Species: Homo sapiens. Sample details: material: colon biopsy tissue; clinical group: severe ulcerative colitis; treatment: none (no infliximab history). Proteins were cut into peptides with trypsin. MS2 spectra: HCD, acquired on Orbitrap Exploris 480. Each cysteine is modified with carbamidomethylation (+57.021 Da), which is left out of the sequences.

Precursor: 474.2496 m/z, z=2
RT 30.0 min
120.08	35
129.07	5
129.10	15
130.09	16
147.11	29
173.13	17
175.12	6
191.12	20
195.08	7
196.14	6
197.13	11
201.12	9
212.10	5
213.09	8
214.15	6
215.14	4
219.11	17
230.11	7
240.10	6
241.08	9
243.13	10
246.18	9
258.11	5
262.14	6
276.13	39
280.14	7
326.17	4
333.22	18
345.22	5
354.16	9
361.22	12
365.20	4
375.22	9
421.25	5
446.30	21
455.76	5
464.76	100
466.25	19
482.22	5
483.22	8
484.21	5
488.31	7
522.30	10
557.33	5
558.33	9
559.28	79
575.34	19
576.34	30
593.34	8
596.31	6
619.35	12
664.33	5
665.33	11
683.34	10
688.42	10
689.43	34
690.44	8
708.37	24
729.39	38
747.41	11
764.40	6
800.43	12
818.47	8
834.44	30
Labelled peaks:
ion	m/z
y1 +R	175.12
y5	559.28
y5^2	280.14
y7 +GL	729.39
y8 +A	800.43
b2 +FA	219.11
b3 +G	276.13
a2	191.12
imm(F)	120.08
Ranking:
* FAGLPETGR	near certain, 99%
Monoisotopic mass: 946.4872 Da; Error: -2.7 ppm; Taxon: Homo sapiens; Observed mass: 946.485 Da